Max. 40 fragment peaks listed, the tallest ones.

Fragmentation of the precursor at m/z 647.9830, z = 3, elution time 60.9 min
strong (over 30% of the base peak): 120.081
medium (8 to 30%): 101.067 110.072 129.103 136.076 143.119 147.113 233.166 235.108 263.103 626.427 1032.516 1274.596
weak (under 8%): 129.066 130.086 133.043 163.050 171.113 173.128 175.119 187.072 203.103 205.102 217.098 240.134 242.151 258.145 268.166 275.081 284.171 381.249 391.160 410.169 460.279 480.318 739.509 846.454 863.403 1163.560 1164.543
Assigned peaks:
120.08 imm(F)
263.10 FD internal
1274.60 y_11-NH3
129.10 y_1-H2O
235.11 FD-CO internal
147.11 y_1
1032.52 y_9
129.07 b_2
242.15 IQ internal
130.09 y_1-NH3
1163.56 y_10
187.07 GE internal
258.15 y_2-H2O
410.17 FDF internal
391.16 b_4
460.28 y_4
846.45 y_7
Assignment: GAFDFIQMGEEEKALEK (probable)
Modifications: none
Elemental formula: C86H132N20O29S
Calculated monoisotopic mass: 1940.9190 Da
Precursor error: +4.2 ppm
Matched intensity: 61%
Bond coverage: 7 of 16
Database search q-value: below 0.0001
From protein: Tetratricopeptide repeat protein (HMPREF9195_01247, A0AA87NM60)
Location: 230-246
Stretches of unproven order: G1-A2, F3-D4, F5-Q7, G9-E10, E11-K13, A14-E16

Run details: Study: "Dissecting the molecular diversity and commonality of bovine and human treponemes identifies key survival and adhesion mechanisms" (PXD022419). Cleaved with trypsin. Mass spectrometer: Q Exactive.